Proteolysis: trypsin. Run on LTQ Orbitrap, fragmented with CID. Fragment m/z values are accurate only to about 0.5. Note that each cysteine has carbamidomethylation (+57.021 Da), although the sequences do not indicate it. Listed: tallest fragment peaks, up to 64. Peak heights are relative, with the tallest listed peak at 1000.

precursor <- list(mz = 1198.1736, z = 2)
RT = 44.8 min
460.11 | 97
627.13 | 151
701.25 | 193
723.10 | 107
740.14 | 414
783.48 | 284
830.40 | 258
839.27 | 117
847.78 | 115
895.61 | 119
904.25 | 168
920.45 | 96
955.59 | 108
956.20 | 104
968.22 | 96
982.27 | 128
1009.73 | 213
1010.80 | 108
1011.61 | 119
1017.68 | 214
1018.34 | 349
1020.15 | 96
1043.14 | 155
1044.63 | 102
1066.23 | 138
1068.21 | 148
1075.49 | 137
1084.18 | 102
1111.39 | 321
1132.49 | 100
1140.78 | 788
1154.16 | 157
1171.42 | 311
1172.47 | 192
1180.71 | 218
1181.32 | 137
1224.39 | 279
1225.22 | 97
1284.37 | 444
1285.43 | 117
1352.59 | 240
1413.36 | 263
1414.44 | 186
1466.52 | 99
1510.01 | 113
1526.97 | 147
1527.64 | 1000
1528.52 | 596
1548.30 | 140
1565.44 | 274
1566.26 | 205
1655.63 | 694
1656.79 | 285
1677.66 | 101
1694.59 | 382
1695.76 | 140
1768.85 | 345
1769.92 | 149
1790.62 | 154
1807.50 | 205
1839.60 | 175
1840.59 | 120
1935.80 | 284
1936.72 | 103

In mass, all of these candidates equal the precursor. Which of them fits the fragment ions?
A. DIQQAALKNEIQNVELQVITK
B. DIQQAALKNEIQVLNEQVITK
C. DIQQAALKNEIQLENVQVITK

Best fit: A

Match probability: 0.99
Labelled peaks:
460.11 y_4
627.13 b_6
701.25 y_6
723.10 b_7-NH3
740.14 b_7
830.40 y_7
847.78 b_15²⁺
904.25 b_16²⁺
920.45 y_16²⁺
982.27 b_9
1018.34 b_18²⁺
1020.15 y_18²⁺
1043.14 y_9
1084.18 y_19²⁺
1111.39 b_10
1140.78 y_20²⁺
1171.42 y_10
1172.47 y_10+i
1224.39 b_11
1225.22 b_11+i
1284.37 y_11
1285.43 y_11+i
1352.59 b_12
1413.36 y_12
1414.44 y_12+i
1466.52 b_13
1527.64 y_13
1528.52 y_13+i
1565.44 b_14
1566.26 b_14+i
1655.63 y_14
1656.79 y_14+i
1677.66 b_15-NH3
1694.59 b_15
1695.76 b_15+i
1768.85 y_15
1769.92 y_15+i
1790.62 b_16-NH3
1839.60 y_16
1840.59 y_16+i
1935.80 b_17
1936.72 b_17+i